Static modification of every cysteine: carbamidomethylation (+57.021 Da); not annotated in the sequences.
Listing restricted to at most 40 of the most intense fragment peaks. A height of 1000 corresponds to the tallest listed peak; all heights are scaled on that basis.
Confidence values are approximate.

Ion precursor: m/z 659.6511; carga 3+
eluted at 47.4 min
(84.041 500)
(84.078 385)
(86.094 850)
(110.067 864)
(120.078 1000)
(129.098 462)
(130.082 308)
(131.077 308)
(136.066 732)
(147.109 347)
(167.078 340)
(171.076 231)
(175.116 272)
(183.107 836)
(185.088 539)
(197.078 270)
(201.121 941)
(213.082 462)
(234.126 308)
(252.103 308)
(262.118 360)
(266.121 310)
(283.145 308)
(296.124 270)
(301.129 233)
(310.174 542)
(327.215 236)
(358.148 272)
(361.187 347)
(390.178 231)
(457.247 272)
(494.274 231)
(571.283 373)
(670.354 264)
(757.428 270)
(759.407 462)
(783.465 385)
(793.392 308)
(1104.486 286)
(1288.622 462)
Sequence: EVM[Oxidation]EYHNFQLVNFYK - 0.90
Molecular formula: C92H129N21O26S
Theoretical neutral mass: 1975.9138 Da
Error: +8.9 ppm
Assignments: 201.121 (a2), 86.094 (imm. L/I), 310.174 (y2), 84.041 (imm. E-H2O), 84.078 (imm. K-NH3), 783.465 (y6), 571.283 (y4), 147.109 (y1), 361.187 (internal VNF), 130.082 (y1-NH3), 358.148 (b3-H2O), 457.247 (y3), 670.354 (y5), 390.178 (internal NFQ)

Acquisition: The protease used was trypsin.